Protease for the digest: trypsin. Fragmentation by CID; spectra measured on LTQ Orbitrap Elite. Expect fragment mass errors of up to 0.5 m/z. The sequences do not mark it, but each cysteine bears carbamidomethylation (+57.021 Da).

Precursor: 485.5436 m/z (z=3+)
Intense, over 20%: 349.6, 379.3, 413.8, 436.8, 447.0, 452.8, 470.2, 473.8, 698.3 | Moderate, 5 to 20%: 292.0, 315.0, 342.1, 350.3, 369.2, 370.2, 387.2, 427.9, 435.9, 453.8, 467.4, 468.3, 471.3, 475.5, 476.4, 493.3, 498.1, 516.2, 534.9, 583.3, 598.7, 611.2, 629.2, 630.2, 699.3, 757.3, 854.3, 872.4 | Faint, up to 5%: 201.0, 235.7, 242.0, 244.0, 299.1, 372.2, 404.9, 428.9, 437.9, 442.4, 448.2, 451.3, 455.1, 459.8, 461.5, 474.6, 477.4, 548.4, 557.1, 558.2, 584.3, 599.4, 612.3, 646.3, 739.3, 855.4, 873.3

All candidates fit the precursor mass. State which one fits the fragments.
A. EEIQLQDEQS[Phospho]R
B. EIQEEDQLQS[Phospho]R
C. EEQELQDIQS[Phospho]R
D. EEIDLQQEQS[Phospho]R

Candidate C.

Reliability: 99%
Fragment annotation: 342.1 [y2], 583.3 [y4], 698.3 [y5], 349.6 [y5²⁺], 413.8 [y6²⁺], 534.9 [y8²⁺], 598.7 [y9²⁺], 387.2 [b3], 516.2 [b4], 629.2 [b5], 757.3 [b6], 379.3 [b6²⁺], 872.4 [b7], 436.8 [b7²⁺], 493.3 [b8²⁺], 372.2 [y3-H3PO4], 369.2 [b3-H2O], 498.1 [b4-H2O], 611.2 [b5-H2O], 739.3 [b6-H2O], 427.9 [b7-H2O²⁺], 370.2 [b6-H2O²⁺ or b3-NH3], 470.2 [y3 or y7²⁺], 452.8 [parent-H3PO4³⁺], 584.3 [y4 iso1], 612.3 [b5-H2O iso1], 630.2 [b5 iso1], 699.3 [y5 iso1], 873.3 [b7 iso1]